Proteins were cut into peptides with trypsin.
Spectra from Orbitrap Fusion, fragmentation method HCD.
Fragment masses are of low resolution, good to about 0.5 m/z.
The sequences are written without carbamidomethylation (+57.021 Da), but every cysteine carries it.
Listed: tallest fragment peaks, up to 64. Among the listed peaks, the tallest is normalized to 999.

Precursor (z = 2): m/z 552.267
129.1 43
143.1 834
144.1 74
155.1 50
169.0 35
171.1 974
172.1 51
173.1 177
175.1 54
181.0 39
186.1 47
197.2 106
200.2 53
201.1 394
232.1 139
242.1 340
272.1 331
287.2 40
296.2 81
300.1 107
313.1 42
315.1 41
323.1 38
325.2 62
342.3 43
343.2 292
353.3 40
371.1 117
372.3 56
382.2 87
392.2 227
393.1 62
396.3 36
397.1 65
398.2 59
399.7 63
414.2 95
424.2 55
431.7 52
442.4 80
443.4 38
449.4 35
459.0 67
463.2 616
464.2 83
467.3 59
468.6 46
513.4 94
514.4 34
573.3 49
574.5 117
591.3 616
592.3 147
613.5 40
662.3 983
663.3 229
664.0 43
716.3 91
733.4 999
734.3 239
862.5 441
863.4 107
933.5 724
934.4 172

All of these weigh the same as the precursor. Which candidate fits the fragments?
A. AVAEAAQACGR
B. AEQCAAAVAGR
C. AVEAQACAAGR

A
The b and y ion matches total 17 for A, 3 for B and 8 for C.

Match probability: 99%
Fragment assignments: 175.1 is y(1); 232.1 is y(2); 392.2 is y(3); 463.2 is y(4); 591.3 is y(5); 296.2 is y(5)²⁺; 662.3 is y(6); 733.4 is y(7); 862.5 is y(8); 431.7 is y(8)²⁺; 933.5 is y(9); 467.3 is y(9)²⁺; 171.1 is b(2); 242.1 is b(3); 371.1 is b(4); 442.4 is b(5); 513.4 is b(6); 716.3 is y(7)-NH3; 353.3 is b(4)-H2O; 424.2 is b(5)-H2O; 143.1 is a(2); 343.2 is a(4); 414.2 is a(5); 393.1 is y(3) isotope; 464.2 is y(4) isotope; 514.4 is b(6) isotope; 592.3 is y(5) isotope; 663.3 is y(6) isotope; 734.3 is y(7) isotope; 863.4 is y(8) isotope; 934.4 is y(9) isotope